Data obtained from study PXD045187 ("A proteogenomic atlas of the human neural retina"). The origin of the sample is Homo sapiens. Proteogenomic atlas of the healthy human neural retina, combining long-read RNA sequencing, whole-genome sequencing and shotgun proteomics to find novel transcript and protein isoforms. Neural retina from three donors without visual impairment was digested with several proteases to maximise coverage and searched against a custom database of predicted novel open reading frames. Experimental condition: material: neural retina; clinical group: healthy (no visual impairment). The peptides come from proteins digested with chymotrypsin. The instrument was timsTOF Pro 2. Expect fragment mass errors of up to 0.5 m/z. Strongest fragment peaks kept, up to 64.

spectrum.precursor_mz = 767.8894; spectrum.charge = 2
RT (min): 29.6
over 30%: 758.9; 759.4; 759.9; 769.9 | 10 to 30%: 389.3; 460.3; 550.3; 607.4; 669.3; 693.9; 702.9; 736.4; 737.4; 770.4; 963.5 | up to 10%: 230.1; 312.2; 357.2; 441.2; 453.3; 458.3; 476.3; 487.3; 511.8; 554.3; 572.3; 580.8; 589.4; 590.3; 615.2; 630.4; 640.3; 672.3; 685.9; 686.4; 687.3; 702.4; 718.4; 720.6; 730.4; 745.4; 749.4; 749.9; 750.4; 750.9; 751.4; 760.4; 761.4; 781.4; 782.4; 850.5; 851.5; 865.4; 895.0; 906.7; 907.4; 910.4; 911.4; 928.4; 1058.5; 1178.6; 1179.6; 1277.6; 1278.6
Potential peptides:
- QEVTNNLEFAKEL (high)
PTMs: none
Molecular formula: C67H107N17O24
Calculated mass: 1533.7675 Da
Precursor error: -2.1 ppm
Bonds covered: 10 of 12
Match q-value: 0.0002
Protein: Caprin-1 (CAPRIN1, Q14444)
Residues: 100-112
Species: Homo sapiens
Order not fixed by the main ion series: Q1-E2, K11-E12
Peak identities:
389.3: y3
460.3: y4
607.4: y5
736.4: y6
963.5: y8
1178.6: y10
1277.6: y11
357.2: b3
458.3: b4
572.3: b5
686.4: b6
928.4: b8
702.4: b12 2+
589.4: y5-H2O
718.4: y6-H2O
441.2: b4-NH3
554.3: b5-H2O
669.3: b6-NH3
781.4: b7-H2O
910.4: b8-H2O
911.4: b8-NH3
1058.5: b9-NH3
230.1: a2
758.9: prec-H2O 2+
737.4: y6 13C
1179.6: y10 13C